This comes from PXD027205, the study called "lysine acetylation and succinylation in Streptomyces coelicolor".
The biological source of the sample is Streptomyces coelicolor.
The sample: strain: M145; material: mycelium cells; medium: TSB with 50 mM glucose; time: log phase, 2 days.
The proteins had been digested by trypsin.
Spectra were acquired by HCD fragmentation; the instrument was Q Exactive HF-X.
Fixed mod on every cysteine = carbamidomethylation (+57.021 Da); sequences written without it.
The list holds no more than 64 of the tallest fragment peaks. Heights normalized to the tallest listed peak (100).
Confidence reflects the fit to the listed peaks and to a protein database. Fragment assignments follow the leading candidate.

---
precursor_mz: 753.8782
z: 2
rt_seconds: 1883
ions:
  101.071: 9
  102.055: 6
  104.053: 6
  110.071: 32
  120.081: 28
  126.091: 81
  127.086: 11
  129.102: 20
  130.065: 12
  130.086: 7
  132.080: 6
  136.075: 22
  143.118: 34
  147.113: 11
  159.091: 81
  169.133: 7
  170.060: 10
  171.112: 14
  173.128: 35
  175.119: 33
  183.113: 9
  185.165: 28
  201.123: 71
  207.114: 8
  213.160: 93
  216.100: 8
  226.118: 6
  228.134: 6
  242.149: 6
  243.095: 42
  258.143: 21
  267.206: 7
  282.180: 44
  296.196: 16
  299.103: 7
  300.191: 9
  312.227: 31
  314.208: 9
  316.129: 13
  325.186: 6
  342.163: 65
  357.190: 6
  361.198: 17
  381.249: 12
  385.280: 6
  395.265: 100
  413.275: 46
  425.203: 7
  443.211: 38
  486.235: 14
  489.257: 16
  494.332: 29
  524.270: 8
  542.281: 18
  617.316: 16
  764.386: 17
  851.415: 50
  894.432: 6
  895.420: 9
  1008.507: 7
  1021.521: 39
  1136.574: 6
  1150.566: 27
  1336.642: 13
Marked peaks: 175.119: y1 +R | 361.198: y2 +W | 489.257: y3 +Q | 617.316: y4 +Q | 764.386: y5 +F | 851.415: y6 +S | 1021.521: y7 +K(+42.01) | 1150.566: y8 +E | 1336.642: y9 +W | 171.112: b2 +AV | 357.190: b3 +W | 486.235: b4 +E | 143.118: a2 | 101.071: immonium Q | 102.055: immonium E | 120.081: immonium F | 126.091: immonium K(ac)-NH3 | 159.091: immonium W
Proposed sequence: AVWEK(+42.01)SFQQWR
Assignment confidence: 99%
Also possible: none
PTMs: acetylation on K5 | Molecular formula: C71H99N19O18 | Theoretical neutral mass: 1505.7415 Da | Error: +0.2 ppm | Share of listed intensity explained: 34% | Bond coverage: 9 of 10 | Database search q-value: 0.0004 | Protein match: Transketolase (tktA1, Q9XAC1) | Residues: 326-336 | Organism: Streptomyces coelicolor | Neutral mass: 1505.742 Da | Stretches of unproven order: A1-V2